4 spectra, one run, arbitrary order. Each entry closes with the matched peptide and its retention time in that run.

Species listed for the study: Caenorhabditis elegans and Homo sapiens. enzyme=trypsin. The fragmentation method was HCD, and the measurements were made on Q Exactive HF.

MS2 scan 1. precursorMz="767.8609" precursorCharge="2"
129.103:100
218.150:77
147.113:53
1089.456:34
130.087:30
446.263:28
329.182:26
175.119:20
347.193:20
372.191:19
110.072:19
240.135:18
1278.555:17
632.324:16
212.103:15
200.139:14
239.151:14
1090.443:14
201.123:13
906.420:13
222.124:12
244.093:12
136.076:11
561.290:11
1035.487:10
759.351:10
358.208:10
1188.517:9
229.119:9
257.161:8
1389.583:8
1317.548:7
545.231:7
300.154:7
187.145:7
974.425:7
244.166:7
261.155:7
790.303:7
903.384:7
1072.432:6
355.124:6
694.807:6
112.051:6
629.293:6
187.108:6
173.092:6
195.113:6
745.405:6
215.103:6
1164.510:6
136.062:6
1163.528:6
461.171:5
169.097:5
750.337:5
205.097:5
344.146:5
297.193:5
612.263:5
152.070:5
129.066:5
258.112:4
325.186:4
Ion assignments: {"147.113": "y1 +K", "218.150": "y2 +A", "347.193": "y3 +E", "446.263": "y4 +V", "561.290": "y5 +D", "632.324": "y6 +A", "745.405": "y7 +L", "1163.528": "y10 +Q[Deamidated]EC[Carbamidomethyl]", "1278.555": "y11 +D", "257.161": "b2 +KQ", "372.191": "b3 +D", "790.303": "b6 +Q[Deamidated]EC[Carbamidomethyl]", "903.384": "b7 +L", "974.425": "b8 +A", "1089.456": "b9 +D", "545.231": "b9^2+", "1188.517": "b10 +V", "1317.548": "b11 +E", "694.807": "b12^2+ +A", "129.103": "y1-18", "130.087": "y1-17", "200.139": "y2-18", "201.123": "y2-17", "329.182": "y3-18", "1389.583": "y12-17", "239.151": "b2-18", "240.135": "b2-17", "612.263": "b5-18", "1072.432": "b9-17", "759.351": "p-17^2+", "187.108": "DV-28 internal", "215.103": "DV internal", "229.119": "VE internal", "244.093": "QD internal", "300.154": "LAD internal", "344.146": "DVE internal"}
Top hit: KQDQ[Deamidated]EC[Carbamidomethyl]LADVEAK - 0.90
Recorded at 46.4 min

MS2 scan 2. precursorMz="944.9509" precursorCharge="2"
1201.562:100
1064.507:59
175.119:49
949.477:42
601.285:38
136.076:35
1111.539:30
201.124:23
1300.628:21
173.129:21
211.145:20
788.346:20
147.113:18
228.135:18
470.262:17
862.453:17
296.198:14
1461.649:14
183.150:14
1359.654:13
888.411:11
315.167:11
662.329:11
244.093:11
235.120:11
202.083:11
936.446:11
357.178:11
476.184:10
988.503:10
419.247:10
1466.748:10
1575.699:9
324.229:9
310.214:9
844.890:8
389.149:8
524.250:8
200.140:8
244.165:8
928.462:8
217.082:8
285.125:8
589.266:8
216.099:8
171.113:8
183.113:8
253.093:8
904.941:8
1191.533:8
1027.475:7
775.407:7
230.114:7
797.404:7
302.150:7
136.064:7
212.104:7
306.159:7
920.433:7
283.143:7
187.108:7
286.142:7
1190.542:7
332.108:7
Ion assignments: {"175.119": "y1 +R", "306.159": "y2 +M", "419.247": "y3 +L", "662.329": "y5 +NE", "775.407": "y6 +I", "862.453": "y7 +S", "949.477": "y8 +S", "1064.507": "y9 +D", "1201.562": "y10 +H", "601.285": "y10^2+", "1300.628": "y11 +V", "1575.699": "y13 +N[Deamidated]C[Carbamidomethyl]", "788.346": "y13^2+", "844.890": "y14^2+ +L", "888.411": "y15^2+ +S", "201.124": "b2 +LS", "589.266": "b5 +LN[Deamidated]C[Carbamidomethyl]", "524.250": "y9-17^2+", "183.113": "b2-18", "296.198": "b3-18", "173.129": "a2", "936.446": "p-17^2+", "200.140": "IN-28 internal", "216.099": "NE-28 internal", "228.135": "IN internal", "244.093": "NE internal", "253.093": "HD internal", "315.167": "SIN internal", "357.178": "INE internal", "389.149": "LN[Deamidated]C[Carbamidomethyl] internal", "470.262": "INEL internal", "476.184": "SLN[Deamidated]C[Carbamidomethyl] internal"}
Top hit: LSLN[Deamidated]C[Carbamidomethyl]VHDSSINELMR - 0.99
Recorded at 123.5 min

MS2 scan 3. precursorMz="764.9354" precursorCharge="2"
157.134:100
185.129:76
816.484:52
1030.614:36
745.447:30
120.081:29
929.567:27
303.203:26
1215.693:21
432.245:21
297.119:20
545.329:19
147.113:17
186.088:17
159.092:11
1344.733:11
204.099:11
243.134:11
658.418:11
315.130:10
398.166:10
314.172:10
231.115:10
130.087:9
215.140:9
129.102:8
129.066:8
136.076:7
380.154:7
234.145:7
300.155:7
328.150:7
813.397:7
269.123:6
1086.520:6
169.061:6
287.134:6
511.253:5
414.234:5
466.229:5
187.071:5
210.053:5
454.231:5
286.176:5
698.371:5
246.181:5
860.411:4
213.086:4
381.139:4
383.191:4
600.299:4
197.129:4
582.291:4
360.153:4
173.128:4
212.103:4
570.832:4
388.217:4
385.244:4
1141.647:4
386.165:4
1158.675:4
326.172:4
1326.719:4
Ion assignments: {"147.113": "y1 +K", "246.181": "y2 +V", "303.203": "y3 +G", "432.245": "y4 +E", "545.329": "y5 +L", "658.418": "y6 +L", "745.447": "y7 +S", "816.484": "y8 +A", "929.567": "y9 +L", "1030.614": "y10 +T", "1158.675": "y11 +Q", "1215.693": "y12 +G", "1344.733": "y13 +E", "185.129": "b2 +AL", "314.172": "b3 +E", "600.299": "b6 +GQT", "129.102": "y1-18", "130.087": "y1-17", "414.234": "y4-18", "1141.647": "y11-17", "570.832": "y11-18^2+", "1326.719": "y13-18", "582.291": "b6-18", "157.134": "a2", "286.176": "a3", "169.061": "EG-18 internal", "186.088": "GQ internal", "187.071": "EG internal", "197.129": "TL-18 internal", "215.140": "TL internal", "243.134": "LE internal", "269.123": "GQT-18 internal", "287.134": "GQT internal", "297.119": "EGQ-18 internal", "300.155": "LEG internal", "315.130": "EGQ internal", "385.244": "LASL internal"}
Top hit: ALEGQTLASLLEGVK - 0.99
Recorded at 142.3 min

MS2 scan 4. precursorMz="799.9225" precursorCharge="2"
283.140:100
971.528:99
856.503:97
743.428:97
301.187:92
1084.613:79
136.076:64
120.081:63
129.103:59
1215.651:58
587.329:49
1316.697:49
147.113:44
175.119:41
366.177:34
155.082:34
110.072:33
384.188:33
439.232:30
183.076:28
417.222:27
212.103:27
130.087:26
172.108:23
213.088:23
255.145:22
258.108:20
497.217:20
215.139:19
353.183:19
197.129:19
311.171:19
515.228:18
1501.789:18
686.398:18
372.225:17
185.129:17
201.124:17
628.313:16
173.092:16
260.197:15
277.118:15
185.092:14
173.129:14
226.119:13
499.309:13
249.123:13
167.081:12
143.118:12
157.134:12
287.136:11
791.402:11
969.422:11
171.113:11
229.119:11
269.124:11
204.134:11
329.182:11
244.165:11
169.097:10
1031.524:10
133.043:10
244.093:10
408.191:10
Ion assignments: {"175.119": "y1 +R", "417.222": "y5", "587.329": "y7 +GI", "686.398": "y8 +V", "743.428": "y9 +G", "856.503": "y10 +I", "971.528": "y11 +D", "1084.613": "y12 +L", "1215.651": "y13 +M", "1316.697": "y14 +T", "1501.789": "y16 +GQ", "155.082": "b2 +PG", "283.140": "b3 +Q", "384.188": "b4 +T", "515.228": "b5 +M", "628.313": "b6 +L", "366.177": "b4-18", "497.217": "b5-18", "255.145": "a3", "791.402": "p-17^2+", "143.118": "IG-28 internal", "171.113": "IG internal", "201.124": "LD-28 internal", "229.119": "LD internal", "269.124": "GQT-18 internal", "287.136": "GQT internal"}
Top hit: PGQTMLDIGVGIGGGAR - 0.99
Recorded at 124.7 min